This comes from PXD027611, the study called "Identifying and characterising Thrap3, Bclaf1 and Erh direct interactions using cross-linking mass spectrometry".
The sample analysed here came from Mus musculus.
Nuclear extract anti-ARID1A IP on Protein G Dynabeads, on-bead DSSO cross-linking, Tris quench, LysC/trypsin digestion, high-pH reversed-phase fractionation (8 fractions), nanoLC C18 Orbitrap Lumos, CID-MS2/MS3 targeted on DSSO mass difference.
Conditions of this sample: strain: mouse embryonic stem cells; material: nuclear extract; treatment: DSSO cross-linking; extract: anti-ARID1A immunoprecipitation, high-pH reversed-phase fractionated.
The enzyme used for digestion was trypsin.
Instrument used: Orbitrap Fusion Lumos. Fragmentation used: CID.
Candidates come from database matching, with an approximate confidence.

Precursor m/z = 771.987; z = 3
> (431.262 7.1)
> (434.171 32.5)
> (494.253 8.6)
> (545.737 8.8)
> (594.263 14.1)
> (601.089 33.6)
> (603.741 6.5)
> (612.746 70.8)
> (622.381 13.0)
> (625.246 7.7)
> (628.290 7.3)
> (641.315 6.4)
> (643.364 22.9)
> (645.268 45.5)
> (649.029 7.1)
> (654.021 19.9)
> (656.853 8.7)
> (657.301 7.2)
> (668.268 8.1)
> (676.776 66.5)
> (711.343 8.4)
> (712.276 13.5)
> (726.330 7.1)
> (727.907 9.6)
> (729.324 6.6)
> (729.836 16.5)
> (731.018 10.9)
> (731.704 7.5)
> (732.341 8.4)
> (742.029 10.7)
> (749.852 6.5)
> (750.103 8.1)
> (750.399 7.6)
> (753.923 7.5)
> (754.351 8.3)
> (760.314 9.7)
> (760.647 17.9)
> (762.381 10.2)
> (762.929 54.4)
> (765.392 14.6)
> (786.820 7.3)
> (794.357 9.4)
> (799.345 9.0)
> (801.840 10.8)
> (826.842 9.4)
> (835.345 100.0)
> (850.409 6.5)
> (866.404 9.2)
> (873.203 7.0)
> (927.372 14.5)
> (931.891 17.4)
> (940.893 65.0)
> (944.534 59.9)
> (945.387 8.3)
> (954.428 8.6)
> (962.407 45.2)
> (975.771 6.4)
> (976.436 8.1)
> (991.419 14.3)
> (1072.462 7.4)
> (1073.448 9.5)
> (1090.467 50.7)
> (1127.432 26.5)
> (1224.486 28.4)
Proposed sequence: NSMTPNPGYQPS[-18.0106]MNTSDM[+15.9949]MGR (0.50); alternatively NSMTPNPGYQPS[-18.0106]MNTSDMM[+15.9949]GR (0.40)
These differ only in where the modification sits.
Source protein: AT-rich interactive domain-containing protein 1A (Arid1a, A2BH40)
Organism: Mus musculus
Neutral mass: 2312.939 Da
Labelled peaks (first sequence): 835.345: y(15)(2+) | 612.746: y(11)(2+) | 676.776: y(12)(2+) | 940.893: y(17)(2+) | 1090.467: b(10) | 645.268: b(6) | 962.407: b(9) | 434.171: b(4) | 1224.486: y(11) | 1127.432: y(10) | 931.891: y(17)-18(2+) | 927.372: y(8) | 991.419: y(18)(2+) | 712.276: y(6) | 1073.448: b(10)-17 | 799.345: b(8) | 945.387: b(9)-17 | 668.268: y(12)-17(2+) | 625.246: y(5) | 1072.462: b(10)-18 | 786.820: y(14)(2+) | 657.301: internal-PNPGYQ | 603.741: y(11)-18(2+)